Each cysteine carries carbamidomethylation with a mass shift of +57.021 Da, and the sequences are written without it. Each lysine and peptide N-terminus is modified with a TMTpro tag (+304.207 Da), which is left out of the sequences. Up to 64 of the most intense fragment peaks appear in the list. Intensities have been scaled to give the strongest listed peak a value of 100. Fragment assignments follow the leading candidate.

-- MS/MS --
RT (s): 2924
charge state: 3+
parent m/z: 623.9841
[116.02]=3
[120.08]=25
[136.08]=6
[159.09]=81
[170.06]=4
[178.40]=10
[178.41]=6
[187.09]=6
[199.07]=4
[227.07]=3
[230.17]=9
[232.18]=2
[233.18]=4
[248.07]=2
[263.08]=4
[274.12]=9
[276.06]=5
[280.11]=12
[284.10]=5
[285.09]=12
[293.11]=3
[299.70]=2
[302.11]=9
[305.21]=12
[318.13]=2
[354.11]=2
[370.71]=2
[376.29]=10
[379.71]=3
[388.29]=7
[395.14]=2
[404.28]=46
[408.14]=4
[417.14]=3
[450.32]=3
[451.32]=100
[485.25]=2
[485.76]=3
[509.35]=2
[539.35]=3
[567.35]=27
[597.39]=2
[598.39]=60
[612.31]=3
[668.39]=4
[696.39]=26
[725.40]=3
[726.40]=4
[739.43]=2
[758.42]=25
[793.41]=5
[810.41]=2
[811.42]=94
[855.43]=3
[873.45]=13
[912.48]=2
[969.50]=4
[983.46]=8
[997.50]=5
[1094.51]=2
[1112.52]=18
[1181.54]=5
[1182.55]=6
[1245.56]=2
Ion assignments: Imm-F = 120.08, Imm-Y = 136.08, Imm-W = 159.09, int DC-CO = 248.07, int DW-CO = 274.12, int DC = 276.06, int YE = 293.11, y2 2+ = 299.70, int DW = 302.11, tag ion = 305.21, a1 = 376.29, y3 2+ = 379.71, b1 = 404.28, int YED = 408.14, int DWD = 417.14, y1 = 451.32, a2 = 539.35, b2 = 567.35, y2 = 598.39, a3 = 668.39, b3 = 696.39, y3 = 758.42, b4-H2O = 793.41, b4 = 811.42, y4-H2O = 855.43, y4 = 873.45, a5 = 969.50, b5 = 997.50, b6-H2O = 1094.51, b6 = 1112.52
Sequence: VYEDWDCFK
Chance of being right: 0.99
Calculated mass: 1868.9264 Da | Mass error: +2.2 ppm | Bonds covered: 8 of 8 | Protein: Mini-chromosome maintenance complex-binding protein (MCMBP, Q9BTE3) | Residues the ladder does not order: none

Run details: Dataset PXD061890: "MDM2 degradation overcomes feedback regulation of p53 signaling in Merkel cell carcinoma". The sample originates from Homo sapiens. Enzyme: trypsin. Instrument: Orbitrap Fusion Lumos (fragmentation by HCD).